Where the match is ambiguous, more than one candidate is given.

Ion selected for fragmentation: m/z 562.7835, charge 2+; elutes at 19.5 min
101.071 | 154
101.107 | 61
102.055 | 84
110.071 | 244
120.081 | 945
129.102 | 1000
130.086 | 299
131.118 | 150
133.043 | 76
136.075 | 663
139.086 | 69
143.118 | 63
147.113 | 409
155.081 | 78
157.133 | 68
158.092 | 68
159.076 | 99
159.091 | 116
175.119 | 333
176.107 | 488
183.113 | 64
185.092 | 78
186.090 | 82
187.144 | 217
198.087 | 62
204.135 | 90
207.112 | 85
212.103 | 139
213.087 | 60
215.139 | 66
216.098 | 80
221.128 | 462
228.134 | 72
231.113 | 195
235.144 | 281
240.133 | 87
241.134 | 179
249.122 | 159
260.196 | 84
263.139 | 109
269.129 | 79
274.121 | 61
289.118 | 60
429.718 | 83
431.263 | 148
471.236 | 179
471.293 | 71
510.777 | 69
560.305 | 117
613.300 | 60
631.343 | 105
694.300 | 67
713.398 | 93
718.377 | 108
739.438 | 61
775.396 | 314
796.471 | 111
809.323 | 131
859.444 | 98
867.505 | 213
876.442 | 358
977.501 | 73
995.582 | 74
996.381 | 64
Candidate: FTTGSAEGNIK
Reliability: near certain, 99%
PTMs: none
Formula: C48H77N13O18
Error: +1.3 ppm
Intensity explained: 48%
Bond coverage: 9 of 10
Protein's organism: Homo sapiens
Order taken from the database: G8-N9
What each peak is: {"imm(K)": 101.107, "imm(E)": 102.055, "imm(F)": 120.081, "y1-H2O": 129.102, "y1-NH3": 130.086, "y1": 147.113, "int(GSA-H2O)": 198.087, "int(GSA)": 216.098, "a2": 221.128, "b2-H2O": 231.113, "b2": 249.122, "y2": 260.196, "y9-H2O++": 429.718, "y4": 431.263, "y5": 560.305, "y6": 631.343, "b7": 694.300, "y7": 718.377, "y8": 775.396, "y9": 876.442, "y10": 977.501}

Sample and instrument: Sample origin: Homo sapiens. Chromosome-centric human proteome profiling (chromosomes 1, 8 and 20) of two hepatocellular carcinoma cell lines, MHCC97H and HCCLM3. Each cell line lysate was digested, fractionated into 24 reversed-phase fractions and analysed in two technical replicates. Fragmentation used: HCD.